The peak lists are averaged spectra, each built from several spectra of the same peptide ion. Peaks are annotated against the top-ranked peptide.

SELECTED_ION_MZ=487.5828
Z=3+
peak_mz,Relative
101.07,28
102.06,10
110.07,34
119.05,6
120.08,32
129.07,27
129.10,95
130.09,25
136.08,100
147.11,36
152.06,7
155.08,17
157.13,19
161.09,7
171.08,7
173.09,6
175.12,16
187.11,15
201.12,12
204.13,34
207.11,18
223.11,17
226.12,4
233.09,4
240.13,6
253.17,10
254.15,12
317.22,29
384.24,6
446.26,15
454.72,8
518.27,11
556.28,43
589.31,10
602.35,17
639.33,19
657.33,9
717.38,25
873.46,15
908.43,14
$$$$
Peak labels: 147.11 = y1, 204.13 = y2, 317.22 = y3, 446.26 = y4, 602.35 = y6, 717.38 = y7, 384.24 = b3, 556.28 = b5, 657.33 = b6, 129.10 = y1-H2O, 130.09 = y1-NH3, 187.11 = y2-NH3, 253.17 = b2-NH3, 639.33 = b6-H2O, 102.06 = E immonium
Putative peptide: LRNGDTSN(deam)GVELGK
Probability: 0.99
PTMs: deamidation on N8; Explained intensity: 47%; From protein: ATP-dependent Clp protease ATP-binding subunit ClpX (clpX, P0A6H1); Position in protein: 99-112; Residues the ladder does not order: L1-N3, G4-D5, G9-V10

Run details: The sample was taken from Escherichia coli. Tandem mass spectra were obtained by HCD.